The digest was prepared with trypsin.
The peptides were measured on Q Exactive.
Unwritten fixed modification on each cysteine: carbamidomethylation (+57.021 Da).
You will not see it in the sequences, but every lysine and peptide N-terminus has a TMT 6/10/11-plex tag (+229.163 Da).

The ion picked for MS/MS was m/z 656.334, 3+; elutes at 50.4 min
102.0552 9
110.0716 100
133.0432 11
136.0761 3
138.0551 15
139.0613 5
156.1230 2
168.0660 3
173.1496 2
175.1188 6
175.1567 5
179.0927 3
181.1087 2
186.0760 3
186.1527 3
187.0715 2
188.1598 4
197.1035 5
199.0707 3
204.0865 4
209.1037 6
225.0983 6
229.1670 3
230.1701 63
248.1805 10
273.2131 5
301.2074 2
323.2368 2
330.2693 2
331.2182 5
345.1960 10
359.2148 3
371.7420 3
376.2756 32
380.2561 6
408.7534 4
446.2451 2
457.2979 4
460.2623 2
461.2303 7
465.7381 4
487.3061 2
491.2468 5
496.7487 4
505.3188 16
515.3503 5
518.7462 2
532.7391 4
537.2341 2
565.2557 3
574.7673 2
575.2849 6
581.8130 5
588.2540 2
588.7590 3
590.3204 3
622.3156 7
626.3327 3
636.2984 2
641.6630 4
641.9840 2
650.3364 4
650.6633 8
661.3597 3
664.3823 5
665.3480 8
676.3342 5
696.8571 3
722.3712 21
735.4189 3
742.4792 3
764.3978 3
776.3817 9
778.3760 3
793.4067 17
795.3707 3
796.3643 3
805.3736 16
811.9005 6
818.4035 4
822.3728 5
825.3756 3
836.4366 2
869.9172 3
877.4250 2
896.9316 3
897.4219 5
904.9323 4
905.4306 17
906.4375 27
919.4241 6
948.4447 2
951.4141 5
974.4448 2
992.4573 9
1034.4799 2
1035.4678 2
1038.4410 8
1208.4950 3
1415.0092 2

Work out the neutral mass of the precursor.
1965.980 Da; that is (m/z − 1.00728) times 3.

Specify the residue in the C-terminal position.
K (lysine).

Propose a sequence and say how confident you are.
DTETENCENIRK - 0.99

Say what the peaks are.
230.1701 intact tag; 376.2756 y1; 805.3736 b5; 133.0432 imm C(cam); 345.1960 b1; 102.0552 imm E; 650.6633 prec-NH3+++; 811.9005 y11++; 380.2561 y4++; 919.4241 b6; 575.2849 b3; 676.3342 b4; 515.3503 y2-NH3; 581.8130 y7++; 650.3364 prec-H2O+++; 742.4792 y4-NH3; 796.3643 b11++; 696.8571 y9++; 1208.4950 b8; 371.7420 y4-NH3++; 446.2451 b2; 323.2368 y3++